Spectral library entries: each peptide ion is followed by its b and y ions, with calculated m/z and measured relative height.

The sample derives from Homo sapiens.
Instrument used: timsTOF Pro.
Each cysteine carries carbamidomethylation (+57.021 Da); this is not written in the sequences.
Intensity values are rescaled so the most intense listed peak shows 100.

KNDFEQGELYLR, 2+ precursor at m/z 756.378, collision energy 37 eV
358.172; 100 = b3
750.414; 67 = y6
1154.584; 49 = y9
564.350; 45 = y4
1061.490; 41 = b9
878.473; 35 = y7
1007.516; 34 = y8
1269.611; 23 = y10
634.283; 15 = b5

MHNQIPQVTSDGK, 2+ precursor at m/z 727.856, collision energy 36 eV
831.421; 100 = y8
383.150; 46 = b3
734.368; 46 = y7
511.208; 43 = b4
507.241; 31 = y5
319.161; 30 = y3
269.107; 27 = b2
1186.606; 26 = y11
624.292; 24 = b5
944.505; 23 = y9
406.193; 22 = y4
948.472; 22 = b8
1308.600; 18 = b12
606.309; 15 = y6
1072.563; 15 = y10

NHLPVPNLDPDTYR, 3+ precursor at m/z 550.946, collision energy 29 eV
651.310; 100 = y5
561.314; 61 = b5
545.762; 60 = y9 2+
439.230; 54 = y3
326.158; 50 = y5 2+
365.193; 41 = b3
252.109; 39 = b2
766.337; 39 = y6
772.410; 37 = b7
440.214; 31 = y7 2+
885.494; 31 = b8
554.257; 29 = y4
443.251; 28 = b8 2+
1090.516; 27 = y9
993.464; 14 = y8

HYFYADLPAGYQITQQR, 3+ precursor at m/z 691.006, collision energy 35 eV
581.304; 100 = y10 2+
993.511; 63 = y8
910.409; 63 = b7
797.325; 55 = b6
812.410; 54 = y14 2+
504.235; 53 = b8 2+
773.426; 51 = y6
532.284; 48 = y4
341.653; 47 = b5 2+
645.368; 44 = y5
539.753; 41 = b9 2+
1064.548; 41 = y9
1135.521; 41 = b10
301.130; 36 = b2
611.261; 36 = b4
682.298; 36 = b5
1161.601; 31 = y10
936.490; 29 = y7
1078.499; 29 = b9
1298.584; 27 = b11
1007.462; 23 = b8
431.236; 22 = y3